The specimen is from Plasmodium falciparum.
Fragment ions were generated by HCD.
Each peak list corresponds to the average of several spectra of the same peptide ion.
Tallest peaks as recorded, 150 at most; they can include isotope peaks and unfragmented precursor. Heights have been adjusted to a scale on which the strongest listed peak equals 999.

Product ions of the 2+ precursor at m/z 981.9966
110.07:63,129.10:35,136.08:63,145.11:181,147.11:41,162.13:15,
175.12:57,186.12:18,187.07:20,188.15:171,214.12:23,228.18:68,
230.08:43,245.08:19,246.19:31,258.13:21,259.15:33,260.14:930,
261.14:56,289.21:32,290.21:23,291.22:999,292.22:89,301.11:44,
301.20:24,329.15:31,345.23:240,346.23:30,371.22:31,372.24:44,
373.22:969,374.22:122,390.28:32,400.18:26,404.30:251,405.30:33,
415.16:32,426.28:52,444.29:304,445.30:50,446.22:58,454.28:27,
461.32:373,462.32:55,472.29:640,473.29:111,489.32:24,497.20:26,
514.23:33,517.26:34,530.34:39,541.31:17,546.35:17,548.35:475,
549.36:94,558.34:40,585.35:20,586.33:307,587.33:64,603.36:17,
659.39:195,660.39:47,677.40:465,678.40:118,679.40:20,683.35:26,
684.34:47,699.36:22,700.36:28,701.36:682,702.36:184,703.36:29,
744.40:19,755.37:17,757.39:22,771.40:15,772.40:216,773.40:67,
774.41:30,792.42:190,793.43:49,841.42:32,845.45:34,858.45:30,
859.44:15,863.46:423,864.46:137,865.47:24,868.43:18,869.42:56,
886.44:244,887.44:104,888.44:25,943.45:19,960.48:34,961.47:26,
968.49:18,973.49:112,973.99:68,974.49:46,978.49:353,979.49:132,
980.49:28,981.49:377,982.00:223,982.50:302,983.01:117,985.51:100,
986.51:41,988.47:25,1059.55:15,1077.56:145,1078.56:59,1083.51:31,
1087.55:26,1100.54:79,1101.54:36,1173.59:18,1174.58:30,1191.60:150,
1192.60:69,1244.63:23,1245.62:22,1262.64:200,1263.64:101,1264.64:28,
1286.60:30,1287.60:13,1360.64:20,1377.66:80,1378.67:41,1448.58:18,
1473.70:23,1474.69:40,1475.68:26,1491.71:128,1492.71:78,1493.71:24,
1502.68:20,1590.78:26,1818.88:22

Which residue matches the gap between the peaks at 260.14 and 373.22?
The observed gap, 113.08, agrees with the residue mass of leucine or isoleucine (L/I), 113.08.

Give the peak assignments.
{"291.22": "y1", "404.30": "y2", "461.32": "y3", "548.35": "y4", "677.40": "y5", "792.42": "y6", "863.46": "y7", "978.49": "y8", "1077.56": "y9", "1191.60": "y10", "1262.64": "y11", "1377.66": "y12", "1491.71": "y13", "1590.78": "y14", "260.14": "b1", "373.22": "b2", "472.29": "b3", "586.33": "b4", "701.36": "b5", "772.40": "b6", "886.44": "b7", "985.51": "b8", "1100.54": "b9", "1286.60": "b11", "1502.68": "b13", "530.34": "y4-18", "659.39": "y5-18", "845.45": "y7-18", "960.48": "y8-18", "1059.55": "y9-18", "1173.59": "y10-18", "1174.58": "y10-17", "1244.63": "y11-18", "1360.64": "y12-17", "1473.70": "y13-18", "1474.69": "y13-17", "454.28": "b3-18", "683.35": "b5-18", "684.34": "b5-17", "755.37": "b6-17", "868.43": "b7-18", "869.42": "b7-17", "968.49": "b8-17", "1083.51": "b9-17", "345.23": "a2", "444.29": "a3", "558.34": "a4", "744.40": "a6", "858.45": "a7", "973.49": "precursor-17^2", "982.00": "precursor^2", "186.12": "internal VN-28", "187.07": "internal DA", "214.12": "internal VN", "230.08": "internal ND", "245.08": "internal DE", "301.11": "internal NDA", "329.15": "internal VND", "400.18": "internal VNDA", "415.16": "internal NDAN", "145.11": "cleaved tag", "261.14": "b1 isotope", "292.22": "y1 isotope", "346.23": "a2 isotope", "374.22": "b2 isotope", "405.30": "y2 isotope", "445.30": "a3 isotope", "462.32": "y3 isotope", "473.29": "b3 isotope", "549.36": "y4 isotope", "587.33": "b4 isotope", "660.39": "y5-18 isotope", "678.40": "y5 isotope", "679.40": "y5 2nd isotope", "702.36": "b5 isotope", "703.36": "b5 2nd isotope", "773.40": "b6 isotope", "774.41": "b6 2nd isotope", "793.43": "y6 isotope", "859.44": "a7 isotope", "864.46": "y7 isotope", "865.47": "y7 2nd isotope", "887.44": "b7 isotope", "888.44": "b7 2nd isotope", "961.47": "y8-18 isotope", "973.99": "precursor-17^2 isotope", "974.49": "precursor-17^2 2nd isotope", "979.49": "y8 isotope", "980.49": "y8 2nd isotope", "982.50": "precursor^2 isotope", "983.01": "precursor^2 2nd isotope", "986.51": "b8 isotope", "1078.56": "y9 isotope", "1101.54": "b9 isotope", "1192.60": "y10 isotope", "1245.62": "y11-18 isotope", "1263.64": "y11 isotope", "1264.64": "y11 2nd isotope", "1287.60": "b11 isotope", "1378.67": "y12 isotope", "1475.68": "y13-17 isotope", "1492.71": "y13 isotope", "1493.71": "y13 2nd isotope"}

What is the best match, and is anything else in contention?
[+144.1021]-DLVNDANVDADESGLK[+144.1021]
Estimated confidence: very strong, 99%
Alternatives: none found

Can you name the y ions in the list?
y1, y2, y3, y4, y5, y6, y7, y8, y9, y10, y11, y12, y13 and y14.